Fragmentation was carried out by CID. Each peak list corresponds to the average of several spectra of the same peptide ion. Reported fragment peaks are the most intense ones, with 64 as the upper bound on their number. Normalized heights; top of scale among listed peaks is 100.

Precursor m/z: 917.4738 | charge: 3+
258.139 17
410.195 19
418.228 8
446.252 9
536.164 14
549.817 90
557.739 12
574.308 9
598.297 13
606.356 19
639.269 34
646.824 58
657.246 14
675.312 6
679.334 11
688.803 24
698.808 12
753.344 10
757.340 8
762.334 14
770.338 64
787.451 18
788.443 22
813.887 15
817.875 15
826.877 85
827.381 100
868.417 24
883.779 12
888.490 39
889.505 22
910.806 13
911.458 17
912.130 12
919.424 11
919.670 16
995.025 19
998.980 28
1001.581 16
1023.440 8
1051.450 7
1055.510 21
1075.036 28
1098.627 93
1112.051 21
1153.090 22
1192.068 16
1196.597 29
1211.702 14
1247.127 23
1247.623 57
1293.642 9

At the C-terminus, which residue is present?
Lysine, symbol K.

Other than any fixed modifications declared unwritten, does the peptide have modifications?
Yes, the peptide is modified: carbamidomethylation on C8.

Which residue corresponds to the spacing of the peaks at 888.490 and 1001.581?
The gap is 113.091, which matches leucine or isoleucine (L/I), residue mass 113.084.

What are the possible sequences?
#1 SGITSGVC(cam)NTHYVYLPITEVITTPK (prob. 99%)

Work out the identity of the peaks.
{"258.139": "b(3)", "446.252": "y(4)", "549.817": "y(10)++", "557.739": "b(11)++", "606.356": "y(11)++", "639.269": "b(12)++", "688.803": "b(13)++", "762.334": "b(8)", "770.338": "b(14)++", "787.451": "y(7)", "817.875": "b(15)-H2O++", "826.877": "b(15)++", "827.381": "b(15)++ isotope", "888.490": "y(8)", "889.505": "y(8) isotope", "911.458": "prec-H2O+++", "995.025": "y(17)++", "1001.581": "y(9)", "1075.036": "y(18)++", "1098.627": "y(10)", "1196.597": "y(21)++", "1211.702": "y(11)", "1247.127": "y(22)++", "1247.623": "y(22)++ isotope", "1293.642": "b(24)-H2O++"}

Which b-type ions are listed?
b3, b8, b11, b12, b13, b14 and b15.